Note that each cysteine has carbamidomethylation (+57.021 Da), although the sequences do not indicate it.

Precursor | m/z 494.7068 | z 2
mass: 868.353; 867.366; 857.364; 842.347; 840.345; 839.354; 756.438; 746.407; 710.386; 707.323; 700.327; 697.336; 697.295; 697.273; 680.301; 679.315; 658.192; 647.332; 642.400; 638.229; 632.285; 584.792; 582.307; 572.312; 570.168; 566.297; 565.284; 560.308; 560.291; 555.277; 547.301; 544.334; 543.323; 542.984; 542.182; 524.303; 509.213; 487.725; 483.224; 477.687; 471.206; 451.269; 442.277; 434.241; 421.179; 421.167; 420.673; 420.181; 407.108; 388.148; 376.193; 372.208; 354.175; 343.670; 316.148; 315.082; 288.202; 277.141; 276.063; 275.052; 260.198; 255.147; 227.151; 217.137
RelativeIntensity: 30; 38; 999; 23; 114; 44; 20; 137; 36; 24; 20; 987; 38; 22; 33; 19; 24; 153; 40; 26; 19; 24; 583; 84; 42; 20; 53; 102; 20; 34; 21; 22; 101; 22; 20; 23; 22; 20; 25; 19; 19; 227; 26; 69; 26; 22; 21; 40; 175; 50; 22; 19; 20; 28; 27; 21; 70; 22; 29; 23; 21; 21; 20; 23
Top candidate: MCDMYLR
Posterior probability: 0.99
Mods: only the fixed ones | Elemental formula: C40H65N11O12S3 | Calculated monoisotopic mass: 987.3976 Da | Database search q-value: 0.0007 | Observed mass: 987.399 Da | Stretches of unproven order: L6-R7
Fragment annotation: y6 at 857.364; y5 at 697.336; y4 at 582.307; y3 at 451.269; b3 at 407.108; y6-NH3 at 840.345; y2 at 288.202; y3-NH3 at 434.241; y4-NH3 at 565.284; y6-H2O at 839.354; int. CDMY at 570.168; y6-H2O++ at 420.181; y5-NH3 at 680.301; int. CD at 276.063; y6-NH3++ at 420.673; y5-H2O at 679.315

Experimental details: This one is from Adineta vaga. Experimental condition: material: whole animal soluble protein extract. Enzymatic digestion was performed using trypsin. Instrument used: timsTOF Pro.